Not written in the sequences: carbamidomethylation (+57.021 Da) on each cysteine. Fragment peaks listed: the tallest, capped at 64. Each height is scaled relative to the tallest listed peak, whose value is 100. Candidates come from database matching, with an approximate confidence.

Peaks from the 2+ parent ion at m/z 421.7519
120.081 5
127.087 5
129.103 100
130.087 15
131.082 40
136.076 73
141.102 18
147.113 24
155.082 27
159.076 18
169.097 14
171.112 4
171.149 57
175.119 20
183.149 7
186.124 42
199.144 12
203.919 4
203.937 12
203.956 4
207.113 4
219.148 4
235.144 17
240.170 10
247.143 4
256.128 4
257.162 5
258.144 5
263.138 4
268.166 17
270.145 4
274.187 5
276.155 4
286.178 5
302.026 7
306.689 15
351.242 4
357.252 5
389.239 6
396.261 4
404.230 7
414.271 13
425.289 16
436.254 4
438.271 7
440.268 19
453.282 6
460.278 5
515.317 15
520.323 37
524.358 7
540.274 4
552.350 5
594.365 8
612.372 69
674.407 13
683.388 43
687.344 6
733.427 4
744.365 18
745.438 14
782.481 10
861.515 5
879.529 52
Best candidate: PATLALEK (90%)
Mods: none
Formula: C38H67N9O12
Monoisotopic mass: 841.4909 Da
Intensity explained: 22%
Cleavages seen: 7 of 7
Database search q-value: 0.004
From protein: Titin (TTN, Q8WZ42)
Residues: 17798-17805
Precursor neutral mass: 841.489 Da
Order not fixed by the main ion series: none
Ion assignments: y1-H2O = 129.103; y1 = 147.113; a2 = 141.102; y1-NH3 = 130.087; b2 = 169.097; y7 = 745.438; y6 = 674.407; y3 = 389.239; y4 = 460.278; y2-H2O = 258.144; b3 = 270.145; b5-H2O = 436.254; y2 = 276.155

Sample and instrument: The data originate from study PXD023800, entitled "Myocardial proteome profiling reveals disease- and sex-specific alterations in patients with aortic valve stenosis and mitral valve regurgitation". Origin (species): Homo sapiens. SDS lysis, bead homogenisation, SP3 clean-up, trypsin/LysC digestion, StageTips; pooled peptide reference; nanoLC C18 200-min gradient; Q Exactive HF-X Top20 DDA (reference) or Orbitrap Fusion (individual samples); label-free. The sample: run type: pooled QC; method: Q Exactive HF-X, label-free data-dependent acquisition, unfractionated. Proteins were proteolysed with trypsin. Fragmented by HCD.